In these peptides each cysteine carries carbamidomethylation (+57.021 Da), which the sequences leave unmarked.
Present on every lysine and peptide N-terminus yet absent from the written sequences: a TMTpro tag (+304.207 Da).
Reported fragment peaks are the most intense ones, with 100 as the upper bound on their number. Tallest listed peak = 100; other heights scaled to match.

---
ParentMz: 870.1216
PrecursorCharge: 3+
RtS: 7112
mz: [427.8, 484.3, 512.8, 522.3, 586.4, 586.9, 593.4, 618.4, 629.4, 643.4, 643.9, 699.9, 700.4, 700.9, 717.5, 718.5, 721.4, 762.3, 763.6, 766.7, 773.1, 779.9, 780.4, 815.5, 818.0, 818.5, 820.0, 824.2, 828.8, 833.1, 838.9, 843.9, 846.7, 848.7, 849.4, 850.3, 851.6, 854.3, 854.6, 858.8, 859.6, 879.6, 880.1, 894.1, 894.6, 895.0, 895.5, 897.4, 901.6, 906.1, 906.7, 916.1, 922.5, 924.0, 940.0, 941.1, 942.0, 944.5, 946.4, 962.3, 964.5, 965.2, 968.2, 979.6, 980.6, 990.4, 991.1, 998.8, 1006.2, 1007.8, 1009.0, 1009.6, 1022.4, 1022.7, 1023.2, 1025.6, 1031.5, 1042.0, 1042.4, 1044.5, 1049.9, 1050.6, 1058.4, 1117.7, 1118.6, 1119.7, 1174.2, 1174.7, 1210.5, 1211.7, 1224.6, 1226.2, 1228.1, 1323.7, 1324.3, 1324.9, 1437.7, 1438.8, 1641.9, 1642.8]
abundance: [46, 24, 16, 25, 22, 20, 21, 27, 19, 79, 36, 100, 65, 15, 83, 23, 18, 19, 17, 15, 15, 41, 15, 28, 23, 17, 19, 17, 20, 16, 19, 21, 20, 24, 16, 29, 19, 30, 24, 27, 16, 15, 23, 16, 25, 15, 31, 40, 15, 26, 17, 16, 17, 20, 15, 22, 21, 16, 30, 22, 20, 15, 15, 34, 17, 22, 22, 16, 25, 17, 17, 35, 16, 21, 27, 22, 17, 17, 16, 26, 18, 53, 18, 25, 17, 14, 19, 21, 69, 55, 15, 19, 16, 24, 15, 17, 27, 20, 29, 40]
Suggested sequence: ELAVHLGFNLCAEEQAFLSR 0.99
Modifications: only the fixed ones
Mass error: -0.4 ppm
Intensity explained: 42%
Backbone bonds with an ion: 17 of 19
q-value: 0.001
Stretches of unproven order: E1-L2, S19-R20
Assignments:
ion	m/z
y4	522.3
y5	593.4
y6	721.4
y7	850.3
y8	979.6
y9	1050.6
y10	1210.5
y11	1323.7
y12	1437.7
y16 2+	946.4
y18 2+	1031.5
b3	618.4
b4	717.5
b5 2+	427.8
b6 2+	484.3
b7 2+	512.8
b8 2+	586.4
b9 2+	643.4
b10 2+	699.9
b11 2+	779.9
b12 2+	815.5
b13 2+	880.1
b14 2+	944.5
b16 2+	1044.5
b17 2+	1117.7
b18 2+	1174.2
b4 isotope	718.5
y8 isotope	980.6
y10 isotope	1211.7
y12 isotope	1438.8

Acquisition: Organism: Macaca mulatta. Proteolysis: trypsin. MS/MS acquired on Orbitrap Fusion. Fragment masses are of low resolution, good to about 0.5 m/z.